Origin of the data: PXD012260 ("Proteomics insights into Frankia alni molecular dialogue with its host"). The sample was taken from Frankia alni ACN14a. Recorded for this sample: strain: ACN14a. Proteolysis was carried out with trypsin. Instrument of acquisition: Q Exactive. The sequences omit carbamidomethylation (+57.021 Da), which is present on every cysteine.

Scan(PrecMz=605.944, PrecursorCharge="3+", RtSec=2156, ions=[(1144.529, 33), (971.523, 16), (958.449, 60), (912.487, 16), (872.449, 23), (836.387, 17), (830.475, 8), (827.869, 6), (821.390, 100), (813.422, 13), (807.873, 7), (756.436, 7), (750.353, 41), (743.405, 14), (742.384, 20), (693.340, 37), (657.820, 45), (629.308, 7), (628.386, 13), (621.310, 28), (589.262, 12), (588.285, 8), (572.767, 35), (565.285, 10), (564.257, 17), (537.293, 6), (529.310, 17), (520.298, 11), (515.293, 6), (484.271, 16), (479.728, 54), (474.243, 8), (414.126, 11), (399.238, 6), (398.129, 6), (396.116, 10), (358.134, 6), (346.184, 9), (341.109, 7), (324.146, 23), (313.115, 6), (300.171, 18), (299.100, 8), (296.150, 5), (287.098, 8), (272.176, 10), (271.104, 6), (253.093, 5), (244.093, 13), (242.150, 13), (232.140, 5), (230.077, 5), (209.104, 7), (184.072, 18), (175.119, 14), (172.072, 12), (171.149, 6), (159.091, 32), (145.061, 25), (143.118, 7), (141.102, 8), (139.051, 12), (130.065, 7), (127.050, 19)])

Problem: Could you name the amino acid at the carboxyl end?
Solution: R, arginine.

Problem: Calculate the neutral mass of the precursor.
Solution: Applying (m/z − 1.00728) × 3 yields 1814.810 Da.

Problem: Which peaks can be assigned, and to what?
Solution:
y1	175.119
y2	232.140
y3	346.184
y4	474.243
y5	621.310
y6	750.353
y7	821.390
y8	958.449
y8++	479.728
y9	1144.529
y9++	572.767
y10++	629.308
y11++	657.820
y12++	693.340
y14++	807.873
y15++	836.387
b2	145.061
y9-NH3++	564.257
y15-NH3++	827.869
b2-H2O	127.050
b3-H2O	184.072
b4-NH3	299.100
b5-NH3	414.126
int(GN)	172.072
int(HA)	209.104
int(ND)	230.077
int(DAG)	244.093
int(IW-CO)	272.176
int(GND)	287.098
int(WH-CO)	296.150
int(IW)	300.171
int(WH)	324.146
int(GNDA)	358.134
W immonium	159.091

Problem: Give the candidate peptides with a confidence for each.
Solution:
* GSGNDAGIWHAEFQNGR	very high
Probably co-isolated: AAVVEDVPGVTR/2 at m/z 606.83, with b3 242.150, y5 529.310, y7 743.405, y8 872.449, y9 971.523